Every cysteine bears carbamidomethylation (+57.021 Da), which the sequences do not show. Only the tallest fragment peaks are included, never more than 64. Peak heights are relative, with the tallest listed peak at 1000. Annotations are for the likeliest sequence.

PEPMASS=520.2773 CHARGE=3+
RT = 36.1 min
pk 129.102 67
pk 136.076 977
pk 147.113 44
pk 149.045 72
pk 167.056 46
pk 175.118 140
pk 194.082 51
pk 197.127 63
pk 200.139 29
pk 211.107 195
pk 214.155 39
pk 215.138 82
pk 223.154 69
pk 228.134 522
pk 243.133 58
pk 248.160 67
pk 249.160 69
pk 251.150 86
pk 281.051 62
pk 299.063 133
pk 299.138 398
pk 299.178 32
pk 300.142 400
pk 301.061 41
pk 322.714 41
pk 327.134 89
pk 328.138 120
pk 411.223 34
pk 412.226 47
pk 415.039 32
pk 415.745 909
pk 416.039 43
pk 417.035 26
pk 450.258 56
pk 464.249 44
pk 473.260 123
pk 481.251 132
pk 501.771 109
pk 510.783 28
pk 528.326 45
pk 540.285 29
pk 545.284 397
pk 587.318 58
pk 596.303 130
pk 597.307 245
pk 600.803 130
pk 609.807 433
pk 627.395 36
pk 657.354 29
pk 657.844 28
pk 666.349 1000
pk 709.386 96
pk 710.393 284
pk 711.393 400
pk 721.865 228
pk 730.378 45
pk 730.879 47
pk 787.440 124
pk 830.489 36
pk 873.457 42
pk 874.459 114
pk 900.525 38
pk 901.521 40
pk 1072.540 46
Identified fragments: 175.118 -> y1, 322.714 -> y5^2+, 830.489 -> y7, 415.745 -> y7^2+, 473.260 -> y8^2+, 501.771 -> y9^2+, 545.284 -> y10^2+, 609.807 -> y11^2+, 666.349 -> y12^2+, 730.378 -> y13^2+, 228.134 -> b2, 528.326 -> y4-17, 627.395 -> y5-17, 464.249 -> y8-18^2+, 1072.540 -> y10-17, 600.803 -> y11-18^2+, 721.865 -> y13-17^2+, 211.107 -> b2-17, 596.303 -> b6-18, 200.139 -> a2, 197.127 -> int(TL-18), 215.138 -> int(TL), 243.133 -> int(IE), 730.879 -> y13^2+ 13C
Likeliest peptide: VQIESGN[Deamidated]GEVTLRR (confidence 99%)
Chemical formula: C64H111N21O24
Share of listed intensity explained: 51%
Cleavages seen: 9 of 13
Measured neutral mass: 1557.810 Da
Residues the ladder does not order: G8-E9, V10-R13

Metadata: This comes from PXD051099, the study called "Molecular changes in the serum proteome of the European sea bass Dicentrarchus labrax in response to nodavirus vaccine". Sample from Dicentrarchus labrax. The sample: material: blood serum. Peptides were generated by digestion with trypsin. Acquisition was done on Orbitrap Exploris 480.